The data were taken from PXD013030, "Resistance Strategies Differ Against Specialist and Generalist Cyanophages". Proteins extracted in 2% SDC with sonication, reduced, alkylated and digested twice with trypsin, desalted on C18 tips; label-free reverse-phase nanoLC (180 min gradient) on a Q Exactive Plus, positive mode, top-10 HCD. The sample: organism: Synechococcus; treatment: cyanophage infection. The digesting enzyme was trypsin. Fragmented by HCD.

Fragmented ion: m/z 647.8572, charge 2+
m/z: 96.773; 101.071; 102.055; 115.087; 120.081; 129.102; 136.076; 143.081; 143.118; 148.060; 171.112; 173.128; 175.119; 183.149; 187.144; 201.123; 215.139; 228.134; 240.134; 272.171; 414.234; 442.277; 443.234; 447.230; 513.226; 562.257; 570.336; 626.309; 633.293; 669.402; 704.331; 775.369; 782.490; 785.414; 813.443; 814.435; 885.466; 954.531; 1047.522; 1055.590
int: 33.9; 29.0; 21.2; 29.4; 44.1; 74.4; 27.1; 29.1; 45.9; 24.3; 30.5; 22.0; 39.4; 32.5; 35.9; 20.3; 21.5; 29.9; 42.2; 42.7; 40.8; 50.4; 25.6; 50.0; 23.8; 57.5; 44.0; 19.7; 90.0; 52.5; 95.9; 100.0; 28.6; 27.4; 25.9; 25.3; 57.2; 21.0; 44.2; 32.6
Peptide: [-17.0265]-QKTGDIVQGLPR
Assignment confidence: 0.99
PTMs: cyclisation to pyroglutamate on the N-terminus; Chemical formula: C56H95N17O18; Theoretical neutral mass: 1293.7041 Da; Error: -3.3 ppm; Explained intensity: 30%; Bond coverage: 8 of 11; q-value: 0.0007; Observed mass: 1293.700 Da; Residues whose order the peaks leave open: Q1-K2, G4-D5, G9-L10
Labelled peaks: immonium Q (101.071), y1 (175.119), b2 (240.134), y2 (272.171), y4 (442.277), b9-NH3++ (447.230), b5 (513.226), y5 (570.336), b6 (626.309), y6 (669.402), y7 (782.490), y9 (954.531), y10 (1055.590)